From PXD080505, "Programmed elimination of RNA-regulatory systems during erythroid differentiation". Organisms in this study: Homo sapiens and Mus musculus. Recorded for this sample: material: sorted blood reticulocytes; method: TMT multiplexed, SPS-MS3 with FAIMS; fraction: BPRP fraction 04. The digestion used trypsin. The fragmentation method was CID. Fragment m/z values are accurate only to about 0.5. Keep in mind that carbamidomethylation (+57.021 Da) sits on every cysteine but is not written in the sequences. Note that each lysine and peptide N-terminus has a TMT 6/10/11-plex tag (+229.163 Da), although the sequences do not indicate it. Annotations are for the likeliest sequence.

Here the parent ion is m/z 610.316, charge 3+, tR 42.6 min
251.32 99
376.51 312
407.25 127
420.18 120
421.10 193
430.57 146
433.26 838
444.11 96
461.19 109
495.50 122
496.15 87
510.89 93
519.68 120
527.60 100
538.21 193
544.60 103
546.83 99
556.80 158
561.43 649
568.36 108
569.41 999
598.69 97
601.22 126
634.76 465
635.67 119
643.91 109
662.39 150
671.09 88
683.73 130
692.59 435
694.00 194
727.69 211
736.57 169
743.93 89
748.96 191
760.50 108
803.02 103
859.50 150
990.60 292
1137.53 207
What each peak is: b8^2 at 569.41 | y2 at 433.26 | y3 at 561.43 | b9^2 at 634.76 | y4 at 692.59 | y1 at 376.51 | b7 at 990.60 | b8 at 1137.53 | b6 at 859.50 | b6^2 or b2 at 430.57 | b5 at 760.50 | b7^2 at 496.15
Match: EADNTVMFMQGK - 99%
Mods: only the fixed ones | Explained intensity: 56% | Backbone bonds with an ion: 7 of 11 | Order taken from the database: E1-T5